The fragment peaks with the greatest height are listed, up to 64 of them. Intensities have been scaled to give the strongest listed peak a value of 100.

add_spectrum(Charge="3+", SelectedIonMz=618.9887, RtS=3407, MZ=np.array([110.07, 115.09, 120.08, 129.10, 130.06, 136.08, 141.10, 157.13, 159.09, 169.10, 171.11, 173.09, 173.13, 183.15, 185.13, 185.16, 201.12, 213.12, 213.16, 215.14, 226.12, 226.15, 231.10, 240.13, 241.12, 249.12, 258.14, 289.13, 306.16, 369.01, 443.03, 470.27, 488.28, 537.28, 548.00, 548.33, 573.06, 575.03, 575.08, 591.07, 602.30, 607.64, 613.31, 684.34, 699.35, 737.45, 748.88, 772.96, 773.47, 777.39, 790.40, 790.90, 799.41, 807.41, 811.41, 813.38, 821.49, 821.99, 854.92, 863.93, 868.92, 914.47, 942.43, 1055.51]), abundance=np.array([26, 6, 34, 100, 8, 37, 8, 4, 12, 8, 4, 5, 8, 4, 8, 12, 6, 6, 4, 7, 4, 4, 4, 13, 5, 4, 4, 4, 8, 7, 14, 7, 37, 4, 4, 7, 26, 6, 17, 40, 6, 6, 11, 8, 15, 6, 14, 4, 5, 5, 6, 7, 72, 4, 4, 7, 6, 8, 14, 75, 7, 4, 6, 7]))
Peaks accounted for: y5 at 537.28, y6 at 684.34, y7 at 813.38, y8 at 942.43, y9 at 1055.51, y11^2 at 699.35, y12^2 at 748.88, y13^2 at 799.41, y14^2 at 863.93, b2 at 258.14, y13-18^2 at 790.40, y14-18^2 at 854.92, b2-18 at 240.13, b2-17 at 241.12, precursor-17^3 at 613.31, Imm-F at 120.08, Imm-W at 159.09, y13-18^2 M+1 at 790.90
Candidate: KETVWRLEEFGRFAS, probability 0.99
Elemental formula: C85H127N23O24
Bond coverage: 9 of 14
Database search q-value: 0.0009
Organism: Homo sapiens
Order not shown by the fragments: W5-R6, G11-S15

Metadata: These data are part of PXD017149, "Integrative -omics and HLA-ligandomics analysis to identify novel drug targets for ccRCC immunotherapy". Origin (species): Homo sapiens. The sample: material: tumor tissue; clinical group: clear cell renal cell carcinoma; extract: HLA class II peptides (Tü39 and L243 immunoprecipitation). Undigested sample; no protease applied. The peptide ions were fragmented by HCD; the mass spectrometer was LTQ Orbitrap.